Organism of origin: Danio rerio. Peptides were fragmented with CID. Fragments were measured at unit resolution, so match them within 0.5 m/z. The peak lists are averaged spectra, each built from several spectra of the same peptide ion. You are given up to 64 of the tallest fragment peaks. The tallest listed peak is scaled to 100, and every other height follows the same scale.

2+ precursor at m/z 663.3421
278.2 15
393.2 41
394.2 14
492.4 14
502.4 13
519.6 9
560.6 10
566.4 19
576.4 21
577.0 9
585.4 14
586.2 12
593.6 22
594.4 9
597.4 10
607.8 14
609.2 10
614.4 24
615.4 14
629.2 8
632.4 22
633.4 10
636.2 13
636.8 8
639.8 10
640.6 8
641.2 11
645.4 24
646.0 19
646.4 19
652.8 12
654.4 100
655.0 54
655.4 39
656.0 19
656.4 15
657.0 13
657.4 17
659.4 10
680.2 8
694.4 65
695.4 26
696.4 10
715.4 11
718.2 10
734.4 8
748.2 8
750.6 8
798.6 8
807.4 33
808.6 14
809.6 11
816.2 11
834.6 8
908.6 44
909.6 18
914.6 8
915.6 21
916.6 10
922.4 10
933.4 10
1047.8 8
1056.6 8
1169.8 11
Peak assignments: p-18^2 = 654.4 | y6 = 694.4 | y8 = 908.6 | y3 = 393.2 | y7 = 807.4 | y6 13C = 695.4 | b6-18 = 614.4 | b6 = 632.4 | b9-18 = 915.6 | y8 13C = 909.6 | y2 = 278.2 | y7 13C = 808.6 | y10^2 = 585.4 | y3 13C = 394.2 | y4 = 492.4 | b7-18 = 715.4 | b9-18 13C = 916.6 | b6 13C = 633.4 | b8 = 834.6
Top candidate: GVNFTLTTVDMK
Conf.: 0.99
Share of listed intensity explained: 45%; Bond coverage: 7 of 11